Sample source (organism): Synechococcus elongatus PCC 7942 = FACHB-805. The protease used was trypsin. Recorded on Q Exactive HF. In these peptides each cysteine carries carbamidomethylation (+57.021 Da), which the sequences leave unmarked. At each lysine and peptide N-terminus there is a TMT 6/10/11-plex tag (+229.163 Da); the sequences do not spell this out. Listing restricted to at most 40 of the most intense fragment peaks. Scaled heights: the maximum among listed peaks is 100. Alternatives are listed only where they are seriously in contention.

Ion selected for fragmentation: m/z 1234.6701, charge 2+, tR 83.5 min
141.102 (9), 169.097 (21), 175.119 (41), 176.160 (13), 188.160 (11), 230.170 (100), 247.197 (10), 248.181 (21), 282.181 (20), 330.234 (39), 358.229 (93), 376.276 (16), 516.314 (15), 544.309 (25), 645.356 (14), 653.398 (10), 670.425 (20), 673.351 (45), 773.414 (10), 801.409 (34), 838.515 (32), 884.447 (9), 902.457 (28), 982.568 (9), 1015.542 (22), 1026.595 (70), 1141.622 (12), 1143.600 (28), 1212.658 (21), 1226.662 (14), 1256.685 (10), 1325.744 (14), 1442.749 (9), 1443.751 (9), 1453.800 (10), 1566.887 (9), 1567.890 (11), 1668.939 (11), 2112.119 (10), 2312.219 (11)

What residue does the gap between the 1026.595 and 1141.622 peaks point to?
The difference is 115.027, which corresponds to aspartate (D), residue mass 115.027.

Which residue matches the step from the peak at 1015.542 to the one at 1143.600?
Subtraction gives 128.058, which matches the residue mass of glutamine (Q) (128.059).

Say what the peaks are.
whole tag 230.170, b1 358.229, y10 1026.595, b3 673.351, y1 175.119, a1 330.234, b4 801.409, y8 838.515, b5 902.457, b7 1143.600, b2 544.309, b6 1015.542, int. PA 169.097, y12 1212.658, y6 670.425, int. PAL 282.181, a2 516.314, y13 1325.744, a3 645.356, y11 1141.622, y15 M+1 1567.890, y14 1453.800, y6-NH3 653.398, a4 773.414, b8 1256.685, b10 M+1 1443.751, b5-H2O 884.447, int. PA-CO 141.102, y15 1566.887, b10 1442.749

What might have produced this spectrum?
  QWEQTLQLADSTPAPALLTR 99%